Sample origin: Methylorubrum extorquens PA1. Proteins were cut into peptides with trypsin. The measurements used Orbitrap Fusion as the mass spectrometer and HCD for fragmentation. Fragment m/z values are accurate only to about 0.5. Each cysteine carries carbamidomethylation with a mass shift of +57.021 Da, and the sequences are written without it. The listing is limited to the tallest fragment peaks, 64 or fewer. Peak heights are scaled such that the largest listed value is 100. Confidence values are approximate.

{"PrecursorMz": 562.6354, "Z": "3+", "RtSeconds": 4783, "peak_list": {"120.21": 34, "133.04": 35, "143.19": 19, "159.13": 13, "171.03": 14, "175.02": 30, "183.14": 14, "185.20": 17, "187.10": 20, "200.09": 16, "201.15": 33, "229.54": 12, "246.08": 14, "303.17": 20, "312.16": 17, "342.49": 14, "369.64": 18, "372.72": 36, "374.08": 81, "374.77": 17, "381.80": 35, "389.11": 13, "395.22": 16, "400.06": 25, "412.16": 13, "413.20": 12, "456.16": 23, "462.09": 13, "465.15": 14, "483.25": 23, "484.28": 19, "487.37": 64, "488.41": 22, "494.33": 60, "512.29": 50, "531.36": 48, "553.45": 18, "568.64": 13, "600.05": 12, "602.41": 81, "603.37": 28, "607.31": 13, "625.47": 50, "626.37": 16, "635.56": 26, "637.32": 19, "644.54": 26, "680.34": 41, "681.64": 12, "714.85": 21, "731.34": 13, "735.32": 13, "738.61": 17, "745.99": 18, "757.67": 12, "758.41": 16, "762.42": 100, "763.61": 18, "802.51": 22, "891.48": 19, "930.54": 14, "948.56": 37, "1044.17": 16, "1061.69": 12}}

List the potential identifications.
TPLTVILGECDLAQR
Assignment confidence: 99%
Not ruled out: n/a

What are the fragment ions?
175.02 → y1
303.17 → y2
312.16 → b3
374.08 → y3
381.80 → y6++
395.22 → b4-H2O
487.37 → y4
488.41 → y4 M+1
494.33 → b5-H2O
512.29 → b5
531.36 → y9++
602.41 → y5
603.37 → y5 M+1
625.47 → b6
626.37 → b6 M+1
637.32 → y11++
738.61 → b7
762.42 → y6
763.61 → y6 M+1
891.48 → y7
948.56 → y8
1061.69 → y9

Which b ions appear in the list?
b3, b5, b6 and b7.

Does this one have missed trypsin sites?
None were missed.

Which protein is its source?
histidine kinase (KEC54_10320, A0AAX3WKC2), residues 312 to 326; it is shared, with other genes numbering 1.